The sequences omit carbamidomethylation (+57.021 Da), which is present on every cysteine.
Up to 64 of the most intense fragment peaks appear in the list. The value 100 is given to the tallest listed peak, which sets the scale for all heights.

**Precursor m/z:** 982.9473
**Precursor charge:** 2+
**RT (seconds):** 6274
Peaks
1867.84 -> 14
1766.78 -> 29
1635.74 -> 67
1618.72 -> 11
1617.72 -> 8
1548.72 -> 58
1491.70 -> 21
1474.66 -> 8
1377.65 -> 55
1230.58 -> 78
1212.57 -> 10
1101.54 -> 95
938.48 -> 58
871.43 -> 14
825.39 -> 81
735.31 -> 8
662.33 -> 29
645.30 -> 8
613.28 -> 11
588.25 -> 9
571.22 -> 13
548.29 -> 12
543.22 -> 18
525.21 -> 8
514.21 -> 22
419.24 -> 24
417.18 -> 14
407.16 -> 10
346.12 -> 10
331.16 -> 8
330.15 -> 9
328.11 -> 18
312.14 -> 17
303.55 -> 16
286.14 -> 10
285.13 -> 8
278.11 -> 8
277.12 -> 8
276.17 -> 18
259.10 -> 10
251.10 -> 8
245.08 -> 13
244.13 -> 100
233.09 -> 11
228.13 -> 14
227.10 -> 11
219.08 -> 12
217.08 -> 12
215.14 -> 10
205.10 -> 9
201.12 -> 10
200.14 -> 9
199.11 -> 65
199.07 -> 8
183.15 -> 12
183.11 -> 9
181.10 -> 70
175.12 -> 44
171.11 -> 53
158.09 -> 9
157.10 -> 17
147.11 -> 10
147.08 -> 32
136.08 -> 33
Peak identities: 175.12 (y1), 419.24 (y3), 548.29 (y4), 662.33 (y5), 825.39 (y6), 938.48 (y7), 1101.54 (y8), 1230.58 (y9), 1377.65 (y10), 1491.70 (y11), 1548.72 (y12), 1635.74 (y13), 1766.78 (y14), 1867.84 (y15), 199.11 (b2), 330.15 (b3), 417.18 (b4), 588.25 (b6), 735.31 (b7), 158.09 (y1-17), 645.30 (y5-17), 1212.57 (y9-18), 1474.66 (y11-17), 1617.72 (y13-18), 1618.72 (y13-17), 181.10 (b2-18), 312.14 (b3-18), 571.22 (b6-17), 171.11 (a2), 205.10 (internal TM-28), 219.08 (internal MS), 233.09 (internal TM), 259.10 (internal SGN), 277.12 (internal FE), 278.11 (internal YN), 407.16 (internal YNE), 136.08 (Y immonium)
Matches:
#1 PTMSGNFEYIYNEMLR (99%)
Elemental formula: C87H129N21O27S2 | Theoretical neutral mass: 1963.8808 Da | Bond coverage: 14 of 15 | Measured neutral mass: 1963.880 Da | Order taken from the database: M14-L15

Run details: The material is from Staphylococcus aureus. The study asks how a phage-resistant clinical Staphylococcus aureus strain of sequence type 239 responds to infection with a Herelleviridae phage. Exponential cultures were either infected with phage vB_SauM-515A1 at MOI 10 or left uninfected for 30 min, in three biological replicates, and analysed by proteomics alongside transcriptomics. Sample conditions: strain: SA191REV (sequence type 239); material: cells; medium: LB. Digestion was done with trypsin. Source instrument: Q Exactive HF.